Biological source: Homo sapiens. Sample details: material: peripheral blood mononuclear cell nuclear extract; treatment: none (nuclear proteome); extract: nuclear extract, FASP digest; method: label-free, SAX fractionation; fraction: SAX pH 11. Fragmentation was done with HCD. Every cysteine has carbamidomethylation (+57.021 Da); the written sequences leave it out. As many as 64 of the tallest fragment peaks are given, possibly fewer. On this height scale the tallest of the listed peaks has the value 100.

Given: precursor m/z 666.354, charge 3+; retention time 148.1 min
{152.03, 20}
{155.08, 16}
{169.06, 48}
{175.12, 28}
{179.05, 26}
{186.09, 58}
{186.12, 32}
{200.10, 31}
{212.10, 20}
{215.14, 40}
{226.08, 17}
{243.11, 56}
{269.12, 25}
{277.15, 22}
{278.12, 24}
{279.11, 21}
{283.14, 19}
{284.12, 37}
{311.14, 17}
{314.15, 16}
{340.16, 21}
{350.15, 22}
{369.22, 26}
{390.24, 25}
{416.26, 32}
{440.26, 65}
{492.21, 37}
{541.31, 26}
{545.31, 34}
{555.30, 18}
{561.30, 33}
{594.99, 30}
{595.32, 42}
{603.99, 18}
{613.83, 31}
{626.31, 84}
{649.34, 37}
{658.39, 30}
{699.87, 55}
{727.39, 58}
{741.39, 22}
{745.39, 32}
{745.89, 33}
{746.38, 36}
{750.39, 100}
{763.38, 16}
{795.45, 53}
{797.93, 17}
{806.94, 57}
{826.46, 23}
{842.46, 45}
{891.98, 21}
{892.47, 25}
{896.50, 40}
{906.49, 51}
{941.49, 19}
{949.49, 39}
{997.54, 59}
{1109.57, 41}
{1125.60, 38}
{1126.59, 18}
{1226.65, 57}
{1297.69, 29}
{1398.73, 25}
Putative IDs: {"GQGAALTTATQTTHLELQR": "firm, 99%"}
Modified residues: none
Formula: C83H141N27O30
Share of listed intensity explained: 51%
Cleavages seen: 16 of 18
Organism: Homo sapiens
Order taken from the database: G1-Q2, L17-Q18
Marked peaks: 175.12 (y_1), 416.26 (y_3), 545.31 (y_4), 658.39 (y_5), 795.45 (y_6), 896.50 (y_7), 997.54 (y_8), 1125.60 (y_9), 1226.65 (y_10), 613.83 (y_10^2+), 1297.69 (y_11), 649.34 (y_11^2+), 1398.73 (y_12), 699.87 (y_12^2+), 750.39 (y_13^2+), 806.94 (y_14^2+), 842.46 (y_15^2+), 906.49 (y_17^2+), 186.09 (b_2), 243.11 (b_3), 314.15 (b_4), 741.39 (y_13-H2O^2+), 797.93 (y_14-H2O^2+), 169.06 (b_2-NH3), 226.08 (b_3-NH3), 200.10 (internal-GAA), 215.14 (internal-LT), 340.16 (internal-TTH)